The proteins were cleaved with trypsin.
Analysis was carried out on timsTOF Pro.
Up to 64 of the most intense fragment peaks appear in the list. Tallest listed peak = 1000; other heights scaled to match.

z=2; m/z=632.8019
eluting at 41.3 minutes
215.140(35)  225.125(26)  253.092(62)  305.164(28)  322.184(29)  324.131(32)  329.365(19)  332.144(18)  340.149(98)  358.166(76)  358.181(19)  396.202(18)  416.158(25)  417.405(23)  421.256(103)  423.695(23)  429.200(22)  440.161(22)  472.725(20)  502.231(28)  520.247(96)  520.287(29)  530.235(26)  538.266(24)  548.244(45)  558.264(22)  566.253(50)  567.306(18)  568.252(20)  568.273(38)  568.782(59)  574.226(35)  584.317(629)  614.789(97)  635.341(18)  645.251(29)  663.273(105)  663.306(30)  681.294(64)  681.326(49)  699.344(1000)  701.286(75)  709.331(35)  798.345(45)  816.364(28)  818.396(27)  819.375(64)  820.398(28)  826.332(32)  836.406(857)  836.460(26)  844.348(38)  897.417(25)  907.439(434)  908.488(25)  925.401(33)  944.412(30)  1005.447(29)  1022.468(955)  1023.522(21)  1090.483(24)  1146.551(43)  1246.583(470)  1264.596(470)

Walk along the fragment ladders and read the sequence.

The precursor ion (m/z 632.8019, charge 2+) has a neutral mass of 1263.589 Da.

The y series is read from the C-terminus and starts from water plus a proton (19.018):
y2 322.184: +303.166 = a gap that fits F + R (order open)
y3 421.256: +99.072 = V
y4 584.317: +163.061 = Y
y5 699.344: +115.027 = D
y6 836.406: +137.062 = H
y7 907.439: +71.033 = A
y8 1022.468: +115.029 = D
From the end of the y ladder to the whole peptide (MH+): 242.13 = a gap that fits E + L/I, or K + N (order open)

b series, read from the N-terminus, beginning at a proton (1.007):
b? 358.166: +357.159 = a gap, not read here
b? 429.200: +71.034 = A
b? 566.253: +137.053 = H
b? 681.294: +115.041 = D
b? 844.348: +163.054 = Y
b? 1090.483: +246.135 = a gap that fits F + V (order open)
MH+ less water exceeds the last b ion by 156.10, corresponding to R

From b 1090.483, y 322.184 and the neutral mass: 147.06 = F

Combined: [242.13 Da]DAHDYVFR. These steps give only the mass of each gap.

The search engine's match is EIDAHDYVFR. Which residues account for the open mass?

The gap of 242.13 is EI, calculated 242.127.
The whole peptide comes to 1263.588 Da, against 1263.589 measured.

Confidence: high
Marked peaks:
| m/z | ion |
|---|---|
| 322.184 | y2 +FR |
| 421.256 | y3 +V |
| 584.317 | y4 +Y |
| 699.344 | y5 +D |
| 836.406 | y6 +H |
| 907.439 | y7 +A |
| 1022.468 | y8 +D |
| 568.273 | y9^2 +I |
| 358.166 | b3 +EID |
| 429.200 | b4 +A |
| 566.253 | b5 +H |
| 681.294 | b6 +D |
| 844.348 | b7 +Y |
| 1090.483 | b9 +VF |
| 305.164 | y2-17 |
| 681.326 | y5-18 |
| 818.396 | y6-18 |
| 819.375 | y6-17 |
| 1005.447 | y8-17 |
| 225.125 | b2-18 |
| 340.149 | b3-18 |
| 548.244 | b5-18 |
| 663.273 | b6-18 |
| 332.144 | b6-18^2 |
| 826.332 | b7-18 |
| 925.401 | b8-18 |
| 215.140 | a2 |
| 1264.596 | parent |
| 253.092 | int(HD) |
| 324.131 | int(DAH) |
| 416.158 | int(HDY) |